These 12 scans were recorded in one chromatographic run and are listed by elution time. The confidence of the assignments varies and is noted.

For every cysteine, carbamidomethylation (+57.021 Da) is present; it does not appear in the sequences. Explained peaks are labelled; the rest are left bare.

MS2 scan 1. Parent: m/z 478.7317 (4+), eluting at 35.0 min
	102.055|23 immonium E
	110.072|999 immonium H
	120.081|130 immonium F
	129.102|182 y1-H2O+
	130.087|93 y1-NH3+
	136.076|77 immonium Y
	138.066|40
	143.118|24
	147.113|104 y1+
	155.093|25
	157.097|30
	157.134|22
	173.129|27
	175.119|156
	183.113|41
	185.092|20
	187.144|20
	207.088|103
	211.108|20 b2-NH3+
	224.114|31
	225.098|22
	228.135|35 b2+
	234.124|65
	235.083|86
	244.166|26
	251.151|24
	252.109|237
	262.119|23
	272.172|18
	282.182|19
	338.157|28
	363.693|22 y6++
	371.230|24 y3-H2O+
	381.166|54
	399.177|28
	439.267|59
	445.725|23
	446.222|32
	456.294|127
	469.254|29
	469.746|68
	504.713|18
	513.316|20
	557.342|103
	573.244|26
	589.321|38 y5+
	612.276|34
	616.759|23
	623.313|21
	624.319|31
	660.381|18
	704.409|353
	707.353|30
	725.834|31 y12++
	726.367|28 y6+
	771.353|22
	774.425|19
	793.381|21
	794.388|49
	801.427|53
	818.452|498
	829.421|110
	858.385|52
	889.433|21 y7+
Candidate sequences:
- LNFSHGTHEYHAET[Formyl]IK, probability 40%

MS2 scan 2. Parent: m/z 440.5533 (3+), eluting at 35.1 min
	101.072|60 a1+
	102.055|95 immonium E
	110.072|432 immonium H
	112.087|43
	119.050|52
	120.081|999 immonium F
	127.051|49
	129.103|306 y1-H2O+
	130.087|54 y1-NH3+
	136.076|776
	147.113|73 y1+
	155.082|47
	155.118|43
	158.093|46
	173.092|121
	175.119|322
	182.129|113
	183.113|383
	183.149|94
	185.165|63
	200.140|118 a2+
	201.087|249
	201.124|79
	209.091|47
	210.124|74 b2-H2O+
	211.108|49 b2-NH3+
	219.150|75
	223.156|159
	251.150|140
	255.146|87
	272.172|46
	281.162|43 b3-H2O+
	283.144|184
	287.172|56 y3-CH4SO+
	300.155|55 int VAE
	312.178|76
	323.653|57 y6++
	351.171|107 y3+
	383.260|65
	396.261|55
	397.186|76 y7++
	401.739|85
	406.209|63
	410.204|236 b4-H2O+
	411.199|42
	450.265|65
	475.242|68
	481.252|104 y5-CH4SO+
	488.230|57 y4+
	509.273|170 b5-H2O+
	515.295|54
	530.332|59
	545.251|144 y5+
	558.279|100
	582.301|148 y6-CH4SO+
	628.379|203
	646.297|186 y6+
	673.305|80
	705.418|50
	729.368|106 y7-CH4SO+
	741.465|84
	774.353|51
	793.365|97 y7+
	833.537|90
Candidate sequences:
- QVAEVFTGHM[Oxidation]GK, probability 99%

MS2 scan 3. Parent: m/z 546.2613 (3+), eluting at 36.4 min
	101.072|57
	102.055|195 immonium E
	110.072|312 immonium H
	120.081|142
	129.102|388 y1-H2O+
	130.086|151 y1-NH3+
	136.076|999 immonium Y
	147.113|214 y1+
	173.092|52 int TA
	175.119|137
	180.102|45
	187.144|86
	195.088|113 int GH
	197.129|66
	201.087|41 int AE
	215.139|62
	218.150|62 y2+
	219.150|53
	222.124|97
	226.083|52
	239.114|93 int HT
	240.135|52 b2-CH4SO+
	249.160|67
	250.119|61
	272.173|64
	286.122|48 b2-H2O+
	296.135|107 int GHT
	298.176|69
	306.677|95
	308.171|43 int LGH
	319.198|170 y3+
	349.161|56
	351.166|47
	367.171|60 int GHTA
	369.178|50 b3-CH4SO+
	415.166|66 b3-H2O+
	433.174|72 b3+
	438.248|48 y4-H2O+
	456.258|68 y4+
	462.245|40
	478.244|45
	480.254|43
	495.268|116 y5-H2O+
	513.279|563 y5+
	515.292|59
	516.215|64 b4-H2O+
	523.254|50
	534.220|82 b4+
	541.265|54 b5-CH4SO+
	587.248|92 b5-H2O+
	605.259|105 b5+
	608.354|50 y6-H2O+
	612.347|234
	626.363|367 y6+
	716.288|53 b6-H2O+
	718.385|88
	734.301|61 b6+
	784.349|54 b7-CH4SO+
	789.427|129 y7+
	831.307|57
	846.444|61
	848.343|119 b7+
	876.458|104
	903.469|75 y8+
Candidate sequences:
- [Formyl]-M[Oxidation]KETAENYLGHTAK, probability 90%

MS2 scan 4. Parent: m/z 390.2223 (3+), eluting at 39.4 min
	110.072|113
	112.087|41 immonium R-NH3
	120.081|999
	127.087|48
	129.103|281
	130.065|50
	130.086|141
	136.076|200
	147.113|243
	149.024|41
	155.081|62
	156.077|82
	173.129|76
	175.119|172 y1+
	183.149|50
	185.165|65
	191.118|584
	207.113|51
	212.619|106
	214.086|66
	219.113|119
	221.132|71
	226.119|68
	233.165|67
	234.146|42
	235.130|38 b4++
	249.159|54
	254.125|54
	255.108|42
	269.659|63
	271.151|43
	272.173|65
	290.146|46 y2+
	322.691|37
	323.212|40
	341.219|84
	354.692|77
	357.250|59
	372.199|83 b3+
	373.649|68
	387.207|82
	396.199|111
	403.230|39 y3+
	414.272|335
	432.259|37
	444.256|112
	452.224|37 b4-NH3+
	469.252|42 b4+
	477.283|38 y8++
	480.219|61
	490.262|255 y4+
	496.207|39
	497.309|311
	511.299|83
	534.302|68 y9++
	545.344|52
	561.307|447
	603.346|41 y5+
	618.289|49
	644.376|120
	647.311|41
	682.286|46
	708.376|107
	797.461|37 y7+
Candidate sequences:
- TNRPPLSLS[Formyl]R, probability 40%

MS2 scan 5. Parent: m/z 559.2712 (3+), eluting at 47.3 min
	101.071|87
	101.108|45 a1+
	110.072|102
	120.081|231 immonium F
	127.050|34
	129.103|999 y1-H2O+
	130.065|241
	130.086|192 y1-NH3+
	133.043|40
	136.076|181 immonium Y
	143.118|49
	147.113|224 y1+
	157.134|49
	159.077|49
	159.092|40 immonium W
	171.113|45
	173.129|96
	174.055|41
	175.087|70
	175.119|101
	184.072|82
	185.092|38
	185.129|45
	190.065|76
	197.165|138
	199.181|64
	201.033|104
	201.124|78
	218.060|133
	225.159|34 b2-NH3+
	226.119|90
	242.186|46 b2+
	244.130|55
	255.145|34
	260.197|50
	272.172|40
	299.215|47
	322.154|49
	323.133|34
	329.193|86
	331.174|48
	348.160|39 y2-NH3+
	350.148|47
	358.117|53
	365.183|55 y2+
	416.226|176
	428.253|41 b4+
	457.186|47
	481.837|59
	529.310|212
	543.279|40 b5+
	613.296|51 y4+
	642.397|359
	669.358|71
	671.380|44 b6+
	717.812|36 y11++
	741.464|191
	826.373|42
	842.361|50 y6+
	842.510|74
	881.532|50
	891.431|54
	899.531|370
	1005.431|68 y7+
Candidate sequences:
- KIADDKYNDTFW[Dioxidation]K, probability 90%

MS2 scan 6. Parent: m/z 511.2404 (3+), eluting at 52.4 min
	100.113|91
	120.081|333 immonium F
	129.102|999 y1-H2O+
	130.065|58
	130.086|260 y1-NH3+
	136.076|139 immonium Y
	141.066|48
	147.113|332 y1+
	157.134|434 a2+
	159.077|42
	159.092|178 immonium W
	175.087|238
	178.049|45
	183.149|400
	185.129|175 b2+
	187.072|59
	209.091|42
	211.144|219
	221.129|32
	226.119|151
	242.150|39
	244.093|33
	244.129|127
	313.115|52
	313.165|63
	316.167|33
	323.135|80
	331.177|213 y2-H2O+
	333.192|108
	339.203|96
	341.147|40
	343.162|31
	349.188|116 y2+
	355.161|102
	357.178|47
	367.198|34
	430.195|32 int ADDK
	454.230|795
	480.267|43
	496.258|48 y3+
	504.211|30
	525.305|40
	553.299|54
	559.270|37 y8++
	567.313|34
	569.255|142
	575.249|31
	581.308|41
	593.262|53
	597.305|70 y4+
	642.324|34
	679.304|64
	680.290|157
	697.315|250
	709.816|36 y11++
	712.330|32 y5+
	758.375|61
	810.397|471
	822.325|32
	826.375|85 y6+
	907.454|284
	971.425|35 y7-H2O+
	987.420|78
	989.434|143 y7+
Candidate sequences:
- IADDKYNDTFW[Oxidation]K, probability 70%

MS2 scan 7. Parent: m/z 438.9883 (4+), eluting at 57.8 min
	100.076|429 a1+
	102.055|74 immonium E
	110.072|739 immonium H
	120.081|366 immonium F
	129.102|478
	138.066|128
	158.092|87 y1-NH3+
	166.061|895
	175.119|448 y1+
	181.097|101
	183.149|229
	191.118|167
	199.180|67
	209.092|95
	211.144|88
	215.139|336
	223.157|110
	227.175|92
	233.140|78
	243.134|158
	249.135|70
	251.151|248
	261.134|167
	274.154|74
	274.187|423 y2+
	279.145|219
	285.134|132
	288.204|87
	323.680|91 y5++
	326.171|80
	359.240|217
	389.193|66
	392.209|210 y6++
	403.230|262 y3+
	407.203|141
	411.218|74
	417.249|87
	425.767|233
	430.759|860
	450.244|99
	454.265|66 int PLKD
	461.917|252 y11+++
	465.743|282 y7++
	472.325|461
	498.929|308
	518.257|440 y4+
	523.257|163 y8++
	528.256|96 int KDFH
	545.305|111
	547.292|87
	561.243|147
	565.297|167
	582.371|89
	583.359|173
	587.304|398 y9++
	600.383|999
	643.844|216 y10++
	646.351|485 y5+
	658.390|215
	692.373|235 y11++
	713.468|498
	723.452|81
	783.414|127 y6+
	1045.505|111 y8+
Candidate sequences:
- [Formyl]-VIEPLKDFHKDEVR, probability 85%

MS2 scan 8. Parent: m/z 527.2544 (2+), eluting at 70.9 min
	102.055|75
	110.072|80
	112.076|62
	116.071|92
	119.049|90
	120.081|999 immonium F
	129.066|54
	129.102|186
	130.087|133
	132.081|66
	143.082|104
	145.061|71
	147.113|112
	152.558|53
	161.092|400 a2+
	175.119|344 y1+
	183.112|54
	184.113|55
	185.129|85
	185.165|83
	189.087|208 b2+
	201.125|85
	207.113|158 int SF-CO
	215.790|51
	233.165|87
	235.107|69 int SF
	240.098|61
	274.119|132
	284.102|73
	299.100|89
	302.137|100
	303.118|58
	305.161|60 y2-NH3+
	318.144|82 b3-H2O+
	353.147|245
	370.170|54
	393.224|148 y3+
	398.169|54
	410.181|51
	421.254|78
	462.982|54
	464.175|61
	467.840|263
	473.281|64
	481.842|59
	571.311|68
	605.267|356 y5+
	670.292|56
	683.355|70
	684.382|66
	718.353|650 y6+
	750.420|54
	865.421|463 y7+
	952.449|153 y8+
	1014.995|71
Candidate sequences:
- TSFLD[Dehydrated]DAFR, probability 45%
- TSFLDD[Dehydrated]AFR, probability 45%
The site of the modification is ambiguous.

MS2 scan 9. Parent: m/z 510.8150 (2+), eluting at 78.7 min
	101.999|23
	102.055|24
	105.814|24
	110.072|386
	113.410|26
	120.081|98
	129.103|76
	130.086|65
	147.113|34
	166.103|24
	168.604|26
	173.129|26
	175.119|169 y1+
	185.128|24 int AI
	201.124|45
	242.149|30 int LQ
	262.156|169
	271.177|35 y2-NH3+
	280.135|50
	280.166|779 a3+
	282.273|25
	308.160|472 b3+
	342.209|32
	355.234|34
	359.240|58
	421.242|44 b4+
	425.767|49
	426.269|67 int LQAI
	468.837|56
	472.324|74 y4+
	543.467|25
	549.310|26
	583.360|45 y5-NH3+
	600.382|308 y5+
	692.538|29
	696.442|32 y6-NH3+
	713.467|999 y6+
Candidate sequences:
- LPD[Dehydrated]LQAILR, probability 85%

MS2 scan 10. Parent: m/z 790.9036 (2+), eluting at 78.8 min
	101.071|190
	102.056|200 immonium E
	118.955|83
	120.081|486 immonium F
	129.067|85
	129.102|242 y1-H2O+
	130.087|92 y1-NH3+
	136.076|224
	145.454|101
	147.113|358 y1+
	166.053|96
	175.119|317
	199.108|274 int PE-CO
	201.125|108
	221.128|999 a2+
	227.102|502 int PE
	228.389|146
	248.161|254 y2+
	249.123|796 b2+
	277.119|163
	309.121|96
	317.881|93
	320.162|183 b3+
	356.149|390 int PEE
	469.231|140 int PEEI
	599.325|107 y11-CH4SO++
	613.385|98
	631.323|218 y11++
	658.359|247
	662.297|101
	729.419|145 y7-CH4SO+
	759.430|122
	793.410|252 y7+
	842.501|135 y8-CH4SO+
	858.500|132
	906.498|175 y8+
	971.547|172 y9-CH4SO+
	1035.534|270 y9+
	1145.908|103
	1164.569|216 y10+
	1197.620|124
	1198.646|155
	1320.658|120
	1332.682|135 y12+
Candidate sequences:
- TFAPEEIS[Formyl]AM[Oxidation]VLTK, probability 85%

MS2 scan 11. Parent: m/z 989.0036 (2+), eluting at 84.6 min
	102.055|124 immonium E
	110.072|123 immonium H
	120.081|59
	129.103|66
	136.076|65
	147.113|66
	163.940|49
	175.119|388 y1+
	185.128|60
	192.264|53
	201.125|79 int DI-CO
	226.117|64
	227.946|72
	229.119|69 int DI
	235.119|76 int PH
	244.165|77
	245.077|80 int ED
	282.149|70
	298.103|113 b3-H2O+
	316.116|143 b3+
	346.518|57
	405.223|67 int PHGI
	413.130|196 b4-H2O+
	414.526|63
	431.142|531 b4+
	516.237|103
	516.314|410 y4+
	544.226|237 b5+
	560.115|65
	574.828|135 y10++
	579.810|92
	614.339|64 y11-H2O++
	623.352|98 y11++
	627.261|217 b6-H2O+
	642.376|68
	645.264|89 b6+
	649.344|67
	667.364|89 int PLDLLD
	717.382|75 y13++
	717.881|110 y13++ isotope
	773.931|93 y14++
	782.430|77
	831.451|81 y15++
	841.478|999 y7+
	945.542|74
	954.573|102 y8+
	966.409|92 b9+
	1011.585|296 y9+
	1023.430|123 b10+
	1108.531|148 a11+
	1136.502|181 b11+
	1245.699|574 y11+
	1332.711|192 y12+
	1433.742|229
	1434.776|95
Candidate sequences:
- [Formyl]-GTEDITSPHGIPLDLLDR, probability 80%

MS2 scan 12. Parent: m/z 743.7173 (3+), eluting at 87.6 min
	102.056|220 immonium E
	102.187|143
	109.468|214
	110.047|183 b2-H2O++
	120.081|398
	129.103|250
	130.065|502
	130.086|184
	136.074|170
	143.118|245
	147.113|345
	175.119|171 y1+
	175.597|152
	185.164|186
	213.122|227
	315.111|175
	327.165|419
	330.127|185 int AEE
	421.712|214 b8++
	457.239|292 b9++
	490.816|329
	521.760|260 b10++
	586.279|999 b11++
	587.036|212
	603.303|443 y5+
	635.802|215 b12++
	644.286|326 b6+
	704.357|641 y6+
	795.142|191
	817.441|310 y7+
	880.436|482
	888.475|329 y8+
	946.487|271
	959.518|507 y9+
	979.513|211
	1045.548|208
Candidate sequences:
- [Formyl]-AHQAHAVVAEEVAALTGELER, probability 55%

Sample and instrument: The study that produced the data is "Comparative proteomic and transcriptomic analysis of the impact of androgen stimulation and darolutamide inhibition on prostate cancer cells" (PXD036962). The sample was prepared from Homo sapiens. Experimental condition: strain: VCaP; material: prostate cancer cell line. enzyme=trypsin. How were the spectra acquired? On Q Exactive Plus, using HCD.